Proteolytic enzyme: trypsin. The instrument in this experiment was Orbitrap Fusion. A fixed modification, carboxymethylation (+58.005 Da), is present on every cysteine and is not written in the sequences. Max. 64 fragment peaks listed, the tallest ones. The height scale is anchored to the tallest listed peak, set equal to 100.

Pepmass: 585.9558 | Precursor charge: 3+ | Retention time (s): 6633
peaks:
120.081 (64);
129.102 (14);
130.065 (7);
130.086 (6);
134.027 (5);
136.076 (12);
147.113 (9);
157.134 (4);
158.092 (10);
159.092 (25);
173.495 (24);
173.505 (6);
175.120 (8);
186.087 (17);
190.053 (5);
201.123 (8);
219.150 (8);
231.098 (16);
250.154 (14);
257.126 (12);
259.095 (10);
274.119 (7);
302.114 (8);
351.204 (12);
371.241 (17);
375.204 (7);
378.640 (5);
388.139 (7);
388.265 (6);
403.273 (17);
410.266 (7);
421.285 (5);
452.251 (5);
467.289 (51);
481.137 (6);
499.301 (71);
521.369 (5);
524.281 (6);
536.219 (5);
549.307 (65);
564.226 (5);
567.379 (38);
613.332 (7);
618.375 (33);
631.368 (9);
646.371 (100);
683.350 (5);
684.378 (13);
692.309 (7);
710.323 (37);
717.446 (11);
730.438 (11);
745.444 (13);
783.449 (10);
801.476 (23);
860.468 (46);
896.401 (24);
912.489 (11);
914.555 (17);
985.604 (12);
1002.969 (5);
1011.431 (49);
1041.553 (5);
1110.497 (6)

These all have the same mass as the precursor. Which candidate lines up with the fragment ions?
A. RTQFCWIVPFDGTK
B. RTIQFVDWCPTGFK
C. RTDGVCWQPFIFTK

B, that is, RTIQFVDWCPTGFK.

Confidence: very high, 99%
Annotated peaks: imm. F (120.08); y1-H2O (129.10); y1-NH3 (130.09); y1 (147.11); imm. W (159.09); b4²⁺ (250.15); DW-CO internal (274.12); DW internal (302.11); y3 (351.20); b3 (371.24); QFV internal (375.20); y4 (452.25); b4 (499.30); y5 (549.31); a5 (618.38); b5 (646.37); y6-H2O (692.31); y6 (710.32); a6 (717.45); b6 (745.44); b7 (860.47); y7 (896.40); y8 (1011.43); y9 (1110.50)